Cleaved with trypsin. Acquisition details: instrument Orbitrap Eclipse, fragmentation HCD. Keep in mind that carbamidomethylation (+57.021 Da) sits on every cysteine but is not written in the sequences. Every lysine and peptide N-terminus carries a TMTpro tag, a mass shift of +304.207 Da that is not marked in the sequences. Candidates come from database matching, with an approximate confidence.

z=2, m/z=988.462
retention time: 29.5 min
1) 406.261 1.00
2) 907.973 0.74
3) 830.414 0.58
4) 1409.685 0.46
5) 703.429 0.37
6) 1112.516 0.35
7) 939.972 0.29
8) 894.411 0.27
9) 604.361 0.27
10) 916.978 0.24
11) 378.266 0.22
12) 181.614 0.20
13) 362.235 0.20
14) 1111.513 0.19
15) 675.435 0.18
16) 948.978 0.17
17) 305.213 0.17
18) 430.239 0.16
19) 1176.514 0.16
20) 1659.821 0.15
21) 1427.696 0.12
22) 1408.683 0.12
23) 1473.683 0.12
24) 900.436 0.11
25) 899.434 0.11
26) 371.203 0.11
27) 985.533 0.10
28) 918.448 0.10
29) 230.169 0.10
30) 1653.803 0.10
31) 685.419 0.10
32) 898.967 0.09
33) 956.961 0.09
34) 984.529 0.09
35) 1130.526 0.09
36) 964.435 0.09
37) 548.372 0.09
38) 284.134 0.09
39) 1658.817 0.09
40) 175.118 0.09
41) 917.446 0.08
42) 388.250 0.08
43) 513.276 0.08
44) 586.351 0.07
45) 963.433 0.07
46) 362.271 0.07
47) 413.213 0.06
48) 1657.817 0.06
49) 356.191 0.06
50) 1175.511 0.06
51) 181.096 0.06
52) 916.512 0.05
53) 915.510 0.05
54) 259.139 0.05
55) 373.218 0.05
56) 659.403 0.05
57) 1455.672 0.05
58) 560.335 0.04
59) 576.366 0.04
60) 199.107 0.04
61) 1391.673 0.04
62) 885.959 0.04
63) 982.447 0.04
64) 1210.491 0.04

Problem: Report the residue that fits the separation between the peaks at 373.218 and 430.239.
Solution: The distance between the peaks is 57.021, which fits the residue mass of glycine (G), 57.021.

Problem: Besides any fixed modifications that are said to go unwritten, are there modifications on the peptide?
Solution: Yes, the following: phosphorylation on S7 and oxidation on M11.

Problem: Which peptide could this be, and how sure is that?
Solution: TPTVPDS(+79.97)PGYM(+15.99)GPTR (99%)

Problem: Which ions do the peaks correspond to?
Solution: b1+ (406.261); y8-CH4SO+ (830.414); b4+ (703.429); y8+ (894.411); b3+ (604.361); a1+ (378.266); a4+ (675.435); tag ion (305.213); y4+ (430.239); b7-H3PO4+ iso1 (985.533); b4-H2O+ (685.419); b7-H3PO4+ (984.529); y1+ (175.118); y5-CH4SO+ (513.276); b3-H2O+ (586.351); y9-H3PO4+ (963.433); y4-NH3+ (413.213); y3-NH3+ (356.191); y11-H3PO4+ (1175.511); b6+ iso1 (916.512); b6+ (915.510); y2-NH3+ (259.139); y3+ (373.218); a3+ (576.366)